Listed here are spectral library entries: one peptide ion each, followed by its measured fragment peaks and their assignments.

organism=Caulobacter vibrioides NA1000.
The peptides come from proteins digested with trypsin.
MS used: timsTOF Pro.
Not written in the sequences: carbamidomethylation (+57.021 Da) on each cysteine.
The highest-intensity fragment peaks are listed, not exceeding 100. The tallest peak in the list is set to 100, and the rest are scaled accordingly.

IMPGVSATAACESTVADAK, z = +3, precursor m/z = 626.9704
> m/z 1634.770 | h 100 | ion y17
> m/z 1519.779 | h 63
> m/z 691.359 | h 53 | ion y7
> m/z 980.436 | h 53 | ion y9
> m/z 820.405 | h 49 | ion y8
> m/z 1418.735 | h 43
> m/z 604.327 | h 43 | ion y6
> m/z 809.401 | h 37
> m/z 1616.755 | h 37 | ion y17-H2O
> m/z 584.298 | h 34
> m/z 1687.898 | h 29
> m/z 512.253 | h 22
> m/z 503.284 | h 22 | ion y5
> m/z 1706.888 | h 21
> m/z 341.180 | h 21 | ion int(PGVS)
> m/z 655.345 | h 19
> m/z 709.869 | h 19
> m/z 481.714 | h 18 | ion y9-H2O++
> m/z 899.462 | h 18 | ion b10
> m/z 563.626 | h 18
> m/z 853.436 | h 16
> m/z 628.665 | h 15
> m/z 644.302 | h 13
> m/z 828.428 | h 12 | ion b9
> m/z 566.289 | h 12
> m/z 395.692 | h 10
> m/z 810.439 | h 10
> m/z 425.182 | h 10
> m/z 250.084 | h 10
> m/z 454.154 | h 10
> m/z 516.733 | h 10
> m/z 620.654 | h 9
> m/z 597.648 | h 9
> m/z 519.183 | h 8
> m/z 557.752 | h 8
> m/z 621.305 | h 8 | ion prec-NH3+++
> m/z 646.340 | h 8
> m/z 460.215 | h 8
> m/z 502.676 | h 8
> m/z 561.671 | h 8
> m/z 645.847 | h 8
> m/z 371.181 | h 8
> m/z 803.393 | h 8 | ion y8-NH3
> m/z 1051.451 | h 8
> m/z 648.798 | h 8
> m/z 412.215 | h 8
> m/z 547.215 | h 8
> m/z 739.377 | h 8 | ion b8-H2O
> m/z 901.434 | h 8
> m/z 576.691 | h 8
> m/z 526.221 | h 7
> m/z 595.316 | h 7
> m/z 332.165 | h 7
> m/z 609.325 | h 7
> m/z 1063.466 | h 7
> m/z 343.190 | h 7
> m/z 377.507 | h 7
> m/z 588.316 | h 7
> m/z 800.918 | h 7
> m/z 577.961 | h 7
> m/z 605.723 | h 7
> m/z 688.362 | h 7
> m/z 283.647 | h 7
> m/z 631.236 | h 7
> m/z 757.396 | h 7 | ion b8
> m/z 578.251 | h 7
> m/z 404.207 | h 7 | ion y4
> m/z 608.274 | h 7
> m/z 728.327 | h 7
> m/z 478.249 | h 6
> m/z 568.744 | h 6
> m/z 680.313 | h 6
> m/z 619.298 | h 6
> m/z 671.339 | h 6
> m/z 724.367 | h 6
> m/z 945.431 | h 6
> m/z 254.147 | h 6
> m/z 430.136 | h 6
> m/z 509.180 | h 6
> m/z 564.270 | h 6
> m/z 644.256 | h 6
> m/z 666.274 | h 6
> m/z 328.180 | h 6
> m/z 496.257 | h 6
> m/z 599.352 | h 6
> m/z 614.994 | h 6
> m/z 729.396 | h 6 | ion a8
> m/z 804.411 | h 6
> m/z 556.242 | h 6
> m/z 692.427 | h 6
> m/z 765.289 | h 6
> m/z 546.286 | h 6
> m/z 628.799 | h 6
> m/z 796.398 | h 6
> m/z 904.974 | h 6
> m/z 367.198 | h 5
> m/z 492.721 | h 5
> m/z 545.257 | h 5
> m/z 671.311 | h 5
> m/z 504.247 | h 5
Assignment confidence: 99%

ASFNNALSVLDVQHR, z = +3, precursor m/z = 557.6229
> m/z 953.513 | h 100 | ion y8
> m/z 1671.756 | h 75
> m/z 654.330 | h 32 | ion y5
> m/z 539.305 | h 29 | ion y4
> m/z 767.416 | h 24 | ion y6
> m/z 1365.719 | h 22 | ion y12
> m/z 916.469 | h 18
> m/z 1066.586 | h 15 | ion y9
> m/z 626.339 | h 12 | ion y11++
> m/z 569.819 | h 11
> m/z 509.748 | h 10
> m/z 569.324 | h 10 | ion y10++
> m/z 283.096 | h 10
> m/z 778.401 | h 9
> m/z 359.140 | h 9
> m/z 500.915 | h 7
> m/z 516.594 | h 7
> m/z 656.344 | h 7
> m/z 435.197 | h 7
> m/z 585.271 | h 7
> m/z 415.221 | h 7 | ion int(SVLD)
> m/z 505.273 | h 7
> m/z 438.552 | h 7
> m/z 528.304 | h 7
> m/z 587.313 | h 6
> m/z 702.335 | h 6
> m/z 312.156 | h 6
> m/z 869.490 | h 6
> m/z 519.610 | h 6
> m/z 262.125 | h 6
> m/z 666.332 | h 6
> m/z 552.261 | h 6
> m/z 606.306 | h 6
> m/z 782.902 | h 6
> m/z 867.483 | h 6
> m/z 542.957 | h 6
> m/z 525.812 | h 5
> m/z 470.231 | h 5
> m/z 675.346 | h 5
> m/z 328.117 | h 5
> m/z 363.662 | h 5
> m/z 706.818 | h 5
> m/z 367.139 | h 5
> m/z 413.207 | h 5
> m/z 421.218 | h 5
> m/z 661.365 | h 5
> m/z 228.110 | h 5
> m/z 446.161 | h 5
> m/z 267.621 | h 5
> m/z 440.232 | h 5 | ion y3
> m/z 503.697 | h 5
> m/z 548.661 | h 5
> m/z 614.259 | h 5
> m/z 715.817 | h 5
> m/z 769.439 | h 5
> m/z 270.156 | h 5 | ion y4++
> m/z 619.326 | h 5
> m/z 802.372 | h 5
> m/z 405.199 | h 5
> m/z 532.291 | h 5
> m/z 756.904 | h 5 | ion y13++
> m/z 690.395 | h 5
> m/z 440.251 | h 5
> m/z 477.888 | h 5
> m/z 508.281 | h 5
> m/z 537.748 | h 5
> m/z 631.301 | h 5
> m/z 353.220 | h 4
> m/z 377.158 | h 4
> m/z 543.252 | h 4
> m/z 641.315 | h 4
> m/z 668.827 | h 4
> m/z 327.202 | h 4
> m/z 375.162 | h 4
> m/z 413.219 | h 4
> m/z 473.185 | h 4
> m/z 487.783 | h 4
> m/z 643.293 | h 4
> m/z 770.425 | h 4
> m/z 421.192 | h 4
> m/z 264.115 | h 4
> m/z 369.199 | h 4
> m/z 478.262 | h 4
> m/z 509.192 | h 4
> m/z 598.266 | h 4
> m/z 617.843 | h 4
> m/z 683.891 | h 4
> m/z 715.326 | h 4
> m/z 890.446 | h 4
> m/z 545.953 | h 4
> m/z 560.234 | h 4
> m/z 674.384 | h 4
> m/z 684.301 | h 4
> m/z 559.282 | h 4
> m/z 798.349 | h 4
> m/z 878.480 | h 4
> m/z 378.171 | h 4
> m/z 499.180 | h 4
> m/z 748.888 | h 4 | ion b14++
> m/z 762.385 | h 4
Assignment confidence: 99%

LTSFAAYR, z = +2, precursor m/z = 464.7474
> m/z 714.357 | h 100 | ion y6
> m/z 627.324 | h 38 | ion y5
> m/z 815.404 | h 36 | ion y7
> m/z 480.254 | h 33 | ion y4
> m/z 839.365 | h 28
> m/z 409.218 | h 22 | ion y3
> m/z 884.398 | h 15
> m/z 420.186 | h 14
> m/z 797.397 | h 13 | ion y7-H2O
> m/z 825.390 | h 11
> m/z 758.439 | h 11
> m/z 804.323 | h 10
> m/z 394.162 | h 9
> m/z 448.181 | h 7
> m/z 428.746 | h 6
> m/z 412.182 | h 6
> m/z 684.348 | h 6
> m/z 339.087 | h 5
> m/z 284.158 | h 5 | ion b3-H2O
> m/z 250.084 | h 5
> m/z 257.165 | h 5
> m/z 779.393 | h 5
> m/z 638.260 | h 5
> m/z 865.376 | h 5
> m/z 514.166 | h 5
> m/z 856.503 | h 5
> m/z 338.182 | h 5 | ion y2
> m/z 276.854 | h 4
> m/z 313.228 | h 4
> m/z 362.639 | h 4
> m/z 589.311 | h 4
> m/z 475.178 | h 4
> m/z 383.697 | h 4
> m/z 706.336 | h 4
> m/z 364.139 | h 4
> m/z 314.157 | h 4
> m/z 481.271 | h 4
> m/z 272.135 | h 4
> m/z 454.248 | h 4
> m/z 816.380 | h 3
> m/z 294.174 | h 3
> m/z 306.142 | h 3 | ion int(SFA)
> m/z 414.689 | h 3
> m/z 352.200 | h 3
> m/z 446.275 | h 3
> m/z 404.667 | h 3
> m/z 627.389 | h 3
> m/z 628.412 | h 3
> m/z 697.289 | h 3
> m/z 444.210 | h 3
> m/z 456.705 | h 3
> m/z 582.270 | h 3
> m/z 682.335 | h 3
> m/z 446.242 | h 3
> m/z 290.141 | h 3
> m/z 340.148 | h 3
> m/z 413.670 | h 3
> m/z 422.115 | h 3
> m/z 499.145 | h 3
> m/z 455.758 | h 3
> m/z 599.359 | h 3
> m/z 245.128 | h 3
> m/z 299.085 | h 3
> m/z 330.139 | h 3
> m/z 348.167 | h 3
> m/z 392.675 | h 3
> m/z 645.357 | h 3
> m/z 698.331 | h 3
> m/z 295.046 | h 3
> m/z 687.324 | h 3
> m/z 815.378 | h 3
> m/z 818.383 | h 3
> m/z 787.345 | h 3
> m/z 289.586 | h 2
> m/z 434.690 | h 2
> m/z 476.197 | h 2
> m/z 585.281 | h 2
> m/z 414.189 | h 2
> m/z 461.274 | h 2
> m/z 494.208 | h 2
> m/z 408.194 | h 2
> m/z 432.231 | h 2
> m/z 587.298 | h 2
> m/z 679.315 | h 2
> m/z 251.081 | h 2
> m/z 334.136 | h 2
> m/z 391.700 | h 2
> m/z 398.195 | h 2
> m/z 401.269 | h 2
> m/z 411.188 | h 2
> m/z 623.279 | h 2
> m/z 703.349 | h 2
> m/z 317.621 | h 2
> m/z 654.320 | h 2
> m/z 268.160 | h 2
> m/z 337.144 | h 2
> m/z 581.349 | h 2
> m/z 603.319 | h 2
> m/z 403.696 | h 2
> m/z 612.314 | h 2
Assignment confidence: 99%

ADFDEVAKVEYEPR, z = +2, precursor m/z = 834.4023
> m/z 1667.789 | h 100 | ion prec
> m/z 991.524 | h 6 | ion y8
> m/z 1671.857 | h 6
> m/z 836.426 | h 6
> m/z 741.368 | h 5 | ion y12++
> m/z 693.325 | h 5 | ion y5
> m/z 578.204 | h 4 | ion b5
> m/z 667.831 | h 4 | ion y11++
> m/z 254.159 | h 3 | ion y2-H2O
> m/z 649.274 | h 3
> m/z 748.315 | h 2 | ion b7
> m/z 1396.624 | h 2 | ion b12
> m/z 647.171 | h 2
> m/z 326.126 | h 2
> m/z 1090.594 | h 2 | ion y9
> m/z 743.796 | h 2
> m/z 790.392 | h 2
> m/z 651.735 | h 2
> m/z 263.102 | h 2
> m/z 272.171 | h 2 | ion y2
> m/z 682.302 | h 2
> m/z 444.200 | h 2
> m/z 582.339 | h 2
> m/z 691.798 | h 2
> m/z 781.580 | h 2
> m/z 1000.463 | h 2
> m/z 791.781 | h 2
> m/z 920.470 | h 2 | ion y7
> m/z 557.251 | h 1
> m/z 799.361 | h 1
> m/z 826.429 | h 1
> m/z 955.450 | h 1
> m/z 213.091 | h 1
> m/z 499.743 | h 1
> m/z 610.313 | h 1 | ion y10++
> m/z 621.797 | h 1
> m/z 1367.731 | h 1
> m/z 539.163 | h 1
> m/z 512.198 | h 1
> m/z 560.568 | h 1
> m/z 920.847 | h 1
> m/z 564.279 | h 1 | ion y4
> m/z 588.189 | h 1
> m/z 869.375 | h 1
> m/z 1076.439 | h 1
> m/z 669.782 | h 1
> m/z 1148.617 | h 1
> m/z 433.173 | h 1
> m/z 460.302 | h 1
> m/z 646.265 | h 1
> m/z 670.274 | h 1
> m/z 670.676 | h 1
> m/z 258.110 | h 1
> m/z 588.799 | h 1
> m/z 738.322 | h 1
> m/z 793.377 | h 1
> m/z 344.143 | h 1
> m/z 632.778 | h 1
> m/z 793.413 | h 1
> m/z 436.207 | h 1
> m/z 975.482 | h 1 | ion b9
> m/z 1105.571 | h 1
> m/z 1129.528 | h 1
> m/z 613.254 | h 1
> m/z 781.359 | h 1
> m/z 798.877 | h 1 | ion y13++
> m/z 798.850 | h 1
> m/z 518.777 | h 1
> m/z 623.176 | h 1
> m/z 627.841 | h 1
> m/z 753.249 | h 1
> m/z 388.114 | h 1
Assignment confidence: 99%